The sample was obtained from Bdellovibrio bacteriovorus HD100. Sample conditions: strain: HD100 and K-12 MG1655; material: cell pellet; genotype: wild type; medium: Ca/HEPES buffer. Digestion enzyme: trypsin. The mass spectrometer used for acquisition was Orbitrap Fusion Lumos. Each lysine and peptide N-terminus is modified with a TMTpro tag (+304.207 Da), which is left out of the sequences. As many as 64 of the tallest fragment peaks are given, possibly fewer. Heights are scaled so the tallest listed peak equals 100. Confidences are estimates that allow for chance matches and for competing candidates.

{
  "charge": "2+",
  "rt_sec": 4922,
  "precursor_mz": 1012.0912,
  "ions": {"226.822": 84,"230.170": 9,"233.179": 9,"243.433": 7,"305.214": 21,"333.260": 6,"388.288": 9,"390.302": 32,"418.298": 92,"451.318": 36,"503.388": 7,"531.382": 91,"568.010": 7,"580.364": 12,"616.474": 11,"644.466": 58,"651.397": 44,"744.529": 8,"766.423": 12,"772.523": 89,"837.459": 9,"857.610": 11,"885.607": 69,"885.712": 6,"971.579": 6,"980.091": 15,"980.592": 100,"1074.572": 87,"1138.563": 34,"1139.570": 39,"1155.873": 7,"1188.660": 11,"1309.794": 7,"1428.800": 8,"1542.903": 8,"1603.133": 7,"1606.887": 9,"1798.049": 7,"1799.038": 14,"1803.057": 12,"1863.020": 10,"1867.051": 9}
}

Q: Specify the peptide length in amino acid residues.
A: 13 residues long.

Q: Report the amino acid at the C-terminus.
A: Lysine, i.e. K.

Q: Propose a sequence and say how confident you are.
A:
#1 ILIQLPGM[+15.9949]ADAEK (confidence 99%)

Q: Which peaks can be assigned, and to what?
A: whole tag = 305.214; a1 = 390.302; b1 = 418.298; y1 = 451.318; a2 = 503.388; b2 = 531.382; y2 = 580.364; a3 = 616.474; b3 = 644.466; y3 = 651.397; a4 = 744.529; y4 = 766.423; b4 = 772.523; y5 = 837.459; a5 = 857.610; b5 = 885.607; prec-CH4SO^2+ = 980.091; y8-CH4SO = 1074.572; y8 = 1138.563; y8 M+1 = 1139.570; y11-CH4SO = 1428.800

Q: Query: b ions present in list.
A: b1, b2, b3, b4 and b5.

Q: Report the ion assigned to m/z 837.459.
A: Ion: y5. m/z: 837.459. Corresponds to the last 5 residues (ADAEK), charge 1+.